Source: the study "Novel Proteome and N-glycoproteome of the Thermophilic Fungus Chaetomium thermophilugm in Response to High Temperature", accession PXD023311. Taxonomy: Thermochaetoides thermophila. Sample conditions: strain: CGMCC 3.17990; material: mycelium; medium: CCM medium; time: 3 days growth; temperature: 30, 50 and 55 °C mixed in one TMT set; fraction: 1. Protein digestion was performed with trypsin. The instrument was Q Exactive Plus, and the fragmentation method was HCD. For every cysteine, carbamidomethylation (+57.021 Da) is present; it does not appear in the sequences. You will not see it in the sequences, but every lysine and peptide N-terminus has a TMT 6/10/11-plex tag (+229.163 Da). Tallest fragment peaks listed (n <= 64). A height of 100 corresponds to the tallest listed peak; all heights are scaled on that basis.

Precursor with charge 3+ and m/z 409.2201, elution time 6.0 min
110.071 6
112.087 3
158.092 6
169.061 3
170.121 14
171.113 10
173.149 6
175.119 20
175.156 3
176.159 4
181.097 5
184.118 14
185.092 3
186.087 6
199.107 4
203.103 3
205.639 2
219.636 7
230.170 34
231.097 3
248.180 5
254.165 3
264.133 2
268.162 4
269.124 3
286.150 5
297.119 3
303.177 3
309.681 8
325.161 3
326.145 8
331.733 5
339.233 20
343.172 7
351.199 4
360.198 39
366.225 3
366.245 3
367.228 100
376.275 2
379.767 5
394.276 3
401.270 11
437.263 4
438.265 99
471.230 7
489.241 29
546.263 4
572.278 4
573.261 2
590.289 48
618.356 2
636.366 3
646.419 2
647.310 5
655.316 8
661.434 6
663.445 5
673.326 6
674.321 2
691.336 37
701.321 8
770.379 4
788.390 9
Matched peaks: 175.119 is y1, 303.177 is y2, 360.198 is y3, 489.241 is y4, 590.289 is y5, 691.336 is y6, 788.390 is y7, 367.228 is b1, 184.118 is b1(2+), 438.265 is b2, 219.636 is b2(2+), 268.162 is b3(2+), 636.366 is b4, 158.092 is y1-17, 286.150 is y2-17, 343.172 is y3-17, 471.230 is y4-18, 572.278 is y5-18, 573.261 is y5-17, 673.326 is y6-18, 770.379 is y7-18, 618.356 is b4-18, 309.681 is b4-18(2+), 339.233 is a1, 171.113 is int. PT-28, 181.097 is int. PT-18, 185.092 is int. TT-18, 186.087 is int. GQ, 199.107 is int. PT, 203.103 is int. TT, 231.097 is int. TE, 110.071 is imm H, 112.087 is imm R-17, 230.170 is tag ion
Possible sequences:
- HAPTTEGQR | 99%
Modified residues: only the fixed ones
Precursor mass error: -2.4 ppm
Bonds covered: 8 of 8
Protein match: Uncharacterized protein (CTHT_0061270, G0SF96)
Residues: 84-92
Organism: Chaetomium thermophilum
Precursor neutral mass: 1224.638 Da